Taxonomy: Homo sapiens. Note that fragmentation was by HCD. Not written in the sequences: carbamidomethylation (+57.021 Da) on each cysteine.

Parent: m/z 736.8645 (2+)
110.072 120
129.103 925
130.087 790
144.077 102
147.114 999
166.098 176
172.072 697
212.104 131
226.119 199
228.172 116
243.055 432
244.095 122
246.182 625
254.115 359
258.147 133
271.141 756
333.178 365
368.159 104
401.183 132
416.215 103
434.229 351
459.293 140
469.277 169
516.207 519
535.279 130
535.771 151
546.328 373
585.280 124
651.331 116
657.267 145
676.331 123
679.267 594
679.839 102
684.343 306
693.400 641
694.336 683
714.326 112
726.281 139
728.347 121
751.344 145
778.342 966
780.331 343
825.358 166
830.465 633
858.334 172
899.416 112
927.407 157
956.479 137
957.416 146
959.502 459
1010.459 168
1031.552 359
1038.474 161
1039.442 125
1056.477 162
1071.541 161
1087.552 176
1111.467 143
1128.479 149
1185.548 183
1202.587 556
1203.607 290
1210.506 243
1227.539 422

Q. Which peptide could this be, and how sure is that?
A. NGVDQEHFSNVVK
Reliability: 99%

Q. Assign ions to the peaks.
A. y1 = 147.114 | y2 = 246.182 | y4 = 459.293 | y5 = 546.328 | y6 = 693.400 | y7 = 830.465 | y8 = 959.502 | y9 = 1087.552 | y10 = 1202.587 | y11^2 = 651.331 | y12^2 = 679.839 | b2 = 172.072 | b3 = 271.141 | b7 = 780.331 | b8 = 927.407 | b10 = 1128.479 | b11 = 1227.539 | y1-18 = 129.103 | y1-17 = 130.087 | y2-18 = 228.172 | y9-18^2 = 535.279 | y9-17^2 = 535.771 | y10-17 = 1185.548 | b3-17 = 254.115 | b4-18 = 368.159 | b11-17 = 1210.506 | a2 = 144.077 | precursor-17^2 = 728.347 | int(DQ) = 244.095 | imm. H = 110.072

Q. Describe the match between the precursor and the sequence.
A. We calculate m/z 736.8601, so the error is +6.0 ppm.

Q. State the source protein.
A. Tropomodulin-3 (TMOD3, Q9NYL9), residues 157 to 169.

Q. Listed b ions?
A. b2, b3, b7, b8, b10 and b11.